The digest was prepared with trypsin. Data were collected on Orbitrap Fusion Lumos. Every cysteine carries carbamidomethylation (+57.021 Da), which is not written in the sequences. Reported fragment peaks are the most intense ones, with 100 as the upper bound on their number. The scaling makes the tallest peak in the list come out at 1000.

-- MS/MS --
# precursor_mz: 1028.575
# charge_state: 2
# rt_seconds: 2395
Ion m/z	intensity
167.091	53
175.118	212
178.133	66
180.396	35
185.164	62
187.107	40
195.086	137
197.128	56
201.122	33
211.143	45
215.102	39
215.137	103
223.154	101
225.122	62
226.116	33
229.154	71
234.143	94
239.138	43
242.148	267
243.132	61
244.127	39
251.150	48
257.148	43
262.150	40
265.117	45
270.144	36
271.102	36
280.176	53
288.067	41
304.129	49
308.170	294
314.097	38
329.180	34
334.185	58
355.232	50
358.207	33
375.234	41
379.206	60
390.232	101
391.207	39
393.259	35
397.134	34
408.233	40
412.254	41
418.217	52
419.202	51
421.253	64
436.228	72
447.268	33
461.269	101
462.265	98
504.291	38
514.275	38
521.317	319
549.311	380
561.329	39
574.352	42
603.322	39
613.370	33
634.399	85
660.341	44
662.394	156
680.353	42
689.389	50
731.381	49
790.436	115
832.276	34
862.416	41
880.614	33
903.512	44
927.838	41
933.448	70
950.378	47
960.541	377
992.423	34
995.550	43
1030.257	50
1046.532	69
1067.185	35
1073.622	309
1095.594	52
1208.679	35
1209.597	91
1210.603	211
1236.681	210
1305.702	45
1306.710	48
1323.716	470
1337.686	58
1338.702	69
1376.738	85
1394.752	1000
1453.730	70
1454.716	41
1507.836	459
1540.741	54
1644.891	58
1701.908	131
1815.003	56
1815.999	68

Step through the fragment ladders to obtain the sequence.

With a charge of 2+, the precursor at m/z 1028.575 amounts to 2055.135 Da as a neutral molecule.

Reading the y ions from the C-terminus, with water plus a proton (19.018) as the start:
y1 175.118: +156.100 = R
y2 262.150: +87.032 = S
y3 375.234: +113.084 = L/I
y4 462.265: +87.031 = S
y5 561.329: +99.064 = V
y6 689.389: +128.060 = Q
y7 790.436: +101.047 = T
y8 903.512: +113.076 = L/I
y9 960.541: +57.029 = G
y10 1073.622: +113.081 = L/I
y11 1236.681: +163.059 = Y
y12 1323.716: +87.035 = S
y13 1394.752: +71.036 = A
y14 1507.836: +113.084 = L/I
y15 1644.891: +137.055 = H
y16 1701.908: +57.017 = G
y17 1815.003: +113.095 = L/I
Spacing between the final y ion and MH+: 241.14 = a gap that may be L/I + Q (this step gives no order)

Start at 1.007 (a proton) and follow the b series from the N-terminus:
b2 242.148: +241.141 = a gap that may be L/I + Q (this step gives no order)
b3 355.232: +113.084 = L/I
b4 412.254: +57.022 = G
b5 549.311: +137.057 = H
b6 662.394: +113.083 = L/I

Sequence with mass gaps: <gap 241.141>LGHLASYLGLTQVSLSR. Each L may be isoleucine.

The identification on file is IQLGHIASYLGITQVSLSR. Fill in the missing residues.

241.141: IQ, 241.143 by calculation
Its calculated mass is 2055.148 Da, and the precursor gives 2055.135.

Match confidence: 99%
Ions assigned: y1 +R (175.118) | y2 +S (262.150) | y3 +L (375.234) | y4 +S (462.265) | y5 +V (561.329) | y6 +Q (689.389) | y7 +T (790.436) | y8 +I (903.512) | y9 +G (960.541) | y10 +L (1073.622) | y11 +Y (1236.681) | y12 +S (1323.716) | y13 +A (1394.752) | y14 +I (1507.836) | y15 +H (1644.891) | y16 +G (1701.908) | y17 +L (1815.003) | b2 +IQ (242.148) | b3 +L (355.232) | b4 +G (412.254) | b5 +H (549.311) | b6 +I (662.394) | y3-NH3 (358.207) | y12-H2O (1305.702) | y13-H2O (1376.738) | b2-NH3 (225.122) | a5 (521.317) | a6 (634.399) | internal-GH-CO (167.091) | internal-VS (187.107) | internal-GH (195.086) | internal-IT-H2O (197.128) | internal-SL (201.122) | internal-IT (215.137) | internal-HI-CO (223.154) | internal-HI (251.150) | internal-LGH (308.170) | internal-TQV (329.180) | internal-GHIA (379.206) | internal-LGHI (421.253) | internal-QLGH (436.228) | y12-H2O isotope (1306.710) | y17 isotope (1815.999)